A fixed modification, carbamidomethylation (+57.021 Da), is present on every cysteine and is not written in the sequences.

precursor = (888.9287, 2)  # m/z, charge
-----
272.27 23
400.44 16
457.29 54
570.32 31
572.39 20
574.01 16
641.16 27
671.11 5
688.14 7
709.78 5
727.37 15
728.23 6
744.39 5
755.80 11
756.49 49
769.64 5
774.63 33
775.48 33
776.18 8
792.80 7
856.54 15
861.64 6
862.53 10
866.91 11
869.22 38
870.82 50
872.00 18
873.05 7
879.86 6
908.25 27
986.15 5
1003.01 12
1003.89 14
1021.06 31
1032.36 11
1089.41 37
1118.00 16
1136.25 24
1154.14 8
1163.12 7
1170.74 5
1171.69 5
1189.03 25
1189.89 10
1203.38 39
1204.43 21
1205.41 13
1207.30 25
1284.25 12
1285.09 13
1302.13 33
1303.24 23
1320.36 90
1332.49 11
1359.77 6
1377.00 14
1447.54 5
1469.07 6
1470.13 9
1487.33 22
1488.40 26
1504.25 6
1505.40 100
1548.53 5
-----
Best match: EVTDENGYLDALGQPR (prob. 99%)
Modified residues: none | Monoisotopic mass: 1775.8326 Da | Bond coverage: 12 of 15 | Protein match: Flotillin (C8U37_10422, A0A2T5INH4) | Measured neutral mass: 1775.843 Da | Order not fixed by the main ion series: E1-V2, G13-Q14, P15-R16
Interpreted peaks: 272.27 [y_2], 457.29 [y_4], 570.32 [y_5], 641.16 [y_6], 756.49 [y_7], 869.22 [y_8], 1032.36 [y_9], 1089.41 [y_10], 1203.38 [y_11], 1332.49 [y_12], 1447.54 [y_13], 1548.53 [y_14], 774.63 [y_14^2], 574.01 [b_5], 688.14 [b_6], 908.25 [b_8], 1021.06 [b_9], 1136.25 [b_10], 1207.30 [b_11], 1320.36 [b_12], 1505.40 [b_14], 671.11 [b_6-NH3], 1487.33 [b_14-H2O], 1488.40 [b_14-NH3], 879.86 [precursor-H2O^2], 1204.43 [y_11 13C]

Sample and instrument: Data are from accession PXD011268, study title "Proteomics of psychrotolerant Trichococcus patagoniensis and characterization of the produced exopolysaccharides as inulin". The sample originates from Trichococcus patagoniensis. Proteins were proteolysed with trypsin. The mass spectrometer used was LTQ Orbitrap, with CID as the fragmentation method. Low-resolution MS/MS; allow 0.5 m/z on fragment masses.